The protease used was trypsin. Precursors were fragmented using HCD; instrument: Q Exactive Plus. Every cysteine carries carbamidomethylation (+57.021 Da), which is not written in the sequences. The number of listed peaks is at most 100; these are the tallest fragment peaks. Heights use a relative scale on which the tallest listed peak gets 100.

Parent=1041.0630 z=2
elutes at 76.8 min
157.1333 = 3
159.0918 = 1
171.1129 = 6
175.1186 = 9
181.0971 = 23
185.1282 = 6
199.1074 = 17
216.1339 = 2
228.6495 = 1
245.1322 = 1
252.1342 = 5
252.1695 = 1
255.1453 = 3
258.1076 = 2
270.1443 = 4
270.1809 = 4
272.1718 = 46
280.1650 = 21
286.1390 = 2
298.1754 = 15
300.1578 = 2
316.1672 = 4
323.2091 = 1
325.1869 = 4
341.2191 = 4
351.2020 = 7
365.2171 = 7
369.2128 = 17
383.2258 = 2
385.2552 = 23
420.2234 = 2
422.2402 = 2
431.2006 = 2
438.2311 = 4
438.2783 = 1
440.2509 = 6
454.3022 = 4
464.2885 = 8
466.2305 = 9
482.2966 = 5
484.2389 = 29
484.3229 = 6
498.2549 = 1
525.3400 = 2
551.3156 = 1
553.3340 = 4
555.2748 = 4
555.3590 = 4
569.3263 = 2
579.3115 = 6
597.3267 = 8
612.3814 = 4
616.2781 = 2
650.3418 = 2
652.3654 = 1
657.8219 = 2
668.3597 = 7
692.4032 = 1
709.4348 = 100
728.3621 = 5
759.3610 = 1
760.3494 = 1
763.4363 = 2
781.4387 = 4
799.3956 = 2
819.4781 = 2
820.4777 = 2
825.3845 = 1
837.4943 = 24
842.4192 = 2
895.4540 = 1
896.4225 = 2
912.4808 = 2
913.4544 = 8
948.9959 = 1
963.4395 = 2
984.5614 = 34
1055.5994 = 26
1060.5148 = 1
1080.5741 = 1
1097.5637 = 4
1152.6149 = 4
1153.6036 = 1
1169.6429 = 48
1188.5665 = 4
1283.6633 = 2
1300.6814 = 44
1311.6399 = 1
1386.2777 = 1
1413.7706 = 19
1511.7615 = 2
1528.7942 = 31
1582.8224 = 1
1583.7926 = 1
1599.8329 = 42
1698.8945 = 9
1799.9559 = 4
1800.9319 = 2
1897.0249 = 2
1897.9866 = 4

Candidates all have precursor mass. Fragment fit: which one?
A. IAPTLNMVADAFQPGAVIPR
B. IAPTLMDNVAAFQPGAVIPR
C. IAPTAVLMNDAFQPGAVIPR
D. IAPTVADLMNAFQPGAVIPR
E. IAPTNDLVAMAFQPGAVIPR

IAPTVADLMNAFQPGAVIPR, option D.

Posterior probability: 0.99
Fragment matches: 157.1333 a2, 171.1129 internal VA, 175.1186 y1, 181.0971 internal PT-H2O, 185.1282 b2, 199.1074 internal PT, 245.1322 internal LM, 252.1342 internal APT-H2O, 255.1453 y2-NH3, 270.1443 internal APT, 272.1718 y2, 280.1650 internal PTV-H2O, 286.1390 internal VAD, 298.1754 internal PTV, 325.1869 internal PGAV, 341.2191 internal GAVI, 365.2171 b4-H2O, 369.2128 internal APTV, 383.2258 b4, 385.2552 y3, 454.3022 a5, 464.2885 b5-H2O, 482.2966 b5, 484.2389 internal PTVAD, 484.3229 y4, 525.3400 a6, 553.3340 b6, 555.3590 y5, 597.3267 internal PTVADL, 612.3814 y6, 668.3597 b7, 692.4032 y7-NH3, 709.4348 y7, 763.4363 b8-H2O, 781.4387 b8, 837.4943 y8, 912.4808 b9, 948.9959 y18 2+, 984.5614 y9, 1055.5994 y10, 1097.5637 b11, 1152.6149 y11-NH3, 1169.6429 y11, 1283.6633 y12-NH3, 1300.6814 y12, 1413.7706 y13, 1511.7615 y14-NH3, 1528.7942 y14, 1599.8329 y15, 1698.8945 y16, 1799.9559 y17